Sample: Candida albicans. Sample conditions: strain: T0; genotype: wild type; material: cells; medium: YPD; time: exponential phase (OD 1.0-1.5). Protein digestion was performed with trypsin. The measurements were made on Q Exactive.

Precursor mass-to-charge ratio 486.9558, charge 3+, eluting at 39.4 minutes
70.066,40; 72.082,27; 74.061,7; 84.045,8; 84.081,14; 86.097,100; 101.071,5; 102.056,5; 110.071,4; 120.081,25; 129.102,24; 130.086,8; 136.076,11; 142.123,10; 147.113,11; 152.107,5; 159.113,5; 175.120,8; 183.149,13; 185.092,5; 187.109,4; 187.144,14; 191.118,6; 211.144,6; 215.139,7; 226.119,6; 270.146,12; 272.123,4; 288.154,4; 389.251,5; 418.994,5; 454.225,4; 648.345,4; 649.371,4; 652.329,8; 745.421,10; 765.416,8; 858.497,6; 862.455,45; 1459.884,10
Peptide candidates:
1. LTTSVVLNLENKK | 0.90
Share of listed intensity explained: 52%
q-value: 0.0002
Source protein: F-actin-capping protein subunit beta (CAALFM_C401950WA, Q5AMP9)
Location: 184-196
Organism: Candida albicans
Precursor neutral mass: 1457.846 Da
Stretches of unproven order: L1-T2, T3-V6, N8-E10, N11-K12
Ions assigned:
70.066,40 [?]; 72.082,27 [imm. V]; 74.061,7 [y1++]; 84.045,8 [imm. E-H2O]; 84.081,14 [imm. K-NH3]; 86.097,100 [imm. L/I]; 101.071,5 [?]; 102.056,5 [imm. E]; 110.071,4 [?]; 120.081,25 [?]; 129.102,24 [y1-H2O]; 130.086,8 [y1-NH3]; 136.076,11 [?]; 142.123,10 [?]; 147.113,11 [y1]; 152.107,5 [?]; 159.113,5 [?]; 175.120,8 [?]; 183.149,13 [?]; 185.092,5 [?]; 187.109,4 [?]; 187.144,14 [a2]; 191.118,6 [?]; 211.144,6 [?]; 215.139,7 [b2]; 226.119,6 [?]; 270.146,12 [int TSV-H2O]; 272.123,4 [?]; 288.154,4 [int TSV]; 389.251,5 [y3]; 418.994,5 [?]; 454.225,4 [?]; 648.345,4 [?]; 649.371,4 [?]; 652.329,8 [?]; 745.421,10 [y6]; 765.416,8 [?]; 858.497,6 [y7]; 862.455,45 [?]; 1459.884,10 [?]